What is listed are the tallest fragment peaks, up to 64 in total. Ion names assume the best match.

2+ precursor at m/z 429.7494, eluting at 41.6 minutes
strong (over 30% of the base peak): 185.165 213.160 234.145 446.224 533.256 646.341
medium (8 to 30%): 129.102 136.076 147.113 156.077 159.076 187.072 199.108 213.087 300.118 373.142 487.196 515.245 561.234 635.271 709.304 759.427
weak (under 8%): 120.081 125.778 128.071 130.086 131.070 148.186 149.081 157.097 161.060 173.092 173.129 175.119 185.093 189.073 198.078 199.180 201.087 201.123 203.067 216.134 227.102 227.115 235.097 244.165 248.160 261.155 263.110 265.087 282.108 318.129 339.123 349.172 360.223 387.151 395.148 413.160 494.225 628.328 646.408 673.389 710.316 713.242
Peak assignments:
y1 +K	147.113
y2 +S	234.145
y3 +D	349.172
y4 +P	446.224
y5 +S	533.256
y6 +L	646.341
y7 +L	759.427
b2 +VL	213.160
y1-18	129.102
y1-17	130.086
y2-18	216.134
y5-18	515.245
y6-18	628.328
a2	185.165
int(SP-28)	157.097
int(LS-28)	173.129
int(SP)	185.093
int(LS)	201.123
int(DS)	203.067
int(PD)	213.087
int(SPD-18)	282.108
int(SPD)	300.118
int(SPDS)	387.151
Rank 1: VLLSPDSK (0.99)
Modifications: none
Precursor mass error: -1.8 ppm
Cleavages seen: 7 of 7
Measured neutral mass: 857.484 Da
Order taken from the database: none

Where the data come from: The sample comes from Marchantia polymorpha. Proteolysis: trypsin. Precursors were fragmented using HCD; instrument: Orbitrap Exploris 480.